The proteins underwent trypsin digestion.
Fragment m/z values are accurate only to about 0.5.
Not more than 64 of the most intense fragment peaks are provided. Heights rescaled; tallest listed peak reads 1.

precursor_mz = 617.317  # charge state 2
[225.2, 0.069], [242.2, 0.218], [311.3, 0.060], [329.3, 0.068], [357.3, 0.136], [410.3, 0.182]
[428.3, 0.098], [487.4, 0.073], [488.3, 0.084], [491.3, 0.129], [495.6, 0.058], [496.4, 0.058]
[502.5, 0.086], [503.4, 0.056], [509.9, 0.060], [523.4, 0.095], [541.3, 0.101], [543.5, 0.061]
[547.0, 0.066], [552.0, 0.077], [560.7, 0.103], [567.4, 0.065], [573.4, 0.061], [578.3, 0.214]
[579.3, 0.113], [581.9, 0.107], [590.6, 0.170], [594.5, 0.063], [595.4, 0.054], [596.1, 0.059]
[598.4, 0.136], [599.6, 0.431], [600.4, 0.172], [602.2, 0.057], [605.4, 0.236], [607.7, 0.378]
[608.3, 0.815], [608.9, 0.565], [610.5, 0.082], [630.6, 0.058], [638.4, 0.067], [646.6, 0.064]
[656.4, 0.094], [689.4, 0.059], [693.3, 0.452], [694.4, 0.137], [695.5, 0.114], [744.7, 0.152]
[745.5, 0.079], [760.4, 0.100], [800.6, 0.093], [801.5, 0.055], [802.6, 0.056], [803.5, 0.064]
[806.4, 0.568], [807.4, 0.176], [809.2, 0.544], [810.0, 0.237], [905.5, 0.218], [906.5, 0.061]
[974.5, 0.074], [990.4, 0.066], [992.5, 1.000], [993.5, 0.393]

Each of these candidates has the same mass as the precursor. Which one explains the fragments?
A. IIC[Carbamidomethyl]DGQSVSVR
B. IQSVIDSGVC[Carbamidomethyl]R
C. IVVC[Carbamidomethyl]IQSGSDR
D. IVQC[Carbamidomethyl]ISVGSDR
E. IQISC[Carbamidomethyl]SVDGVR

Final answer: B, IQSVIDSGVC[Carbamidomethyl]R. Matches among the b and y ions: 3 for A, 14 for B, 2 for C, 2 for D and 6 for E.

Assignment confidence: 0.99
Fragment annotation: y4 491.3 | y5 578.3 | y6 693.3 | y7 806.4 | y8 905.5 | y9 992.5 | b2 242.2 | b3 329.3 | b4 428.3 | b5 541.3 | b6 656.4 | b8 800.6 | y9-H2O 974.5 | b2-NH3 225.2 | b3-H2O 311.3 | b4-H2O 410.3 | b5-H2O 523.4 | b6-H2O 638.4 | prec-H2O^2+ 608.3 | y6 M+1 694.4 | b8 M+1 801.5 | y7 M+1 807.4 | y8 M+1 906.5 | y9 M+1 993.5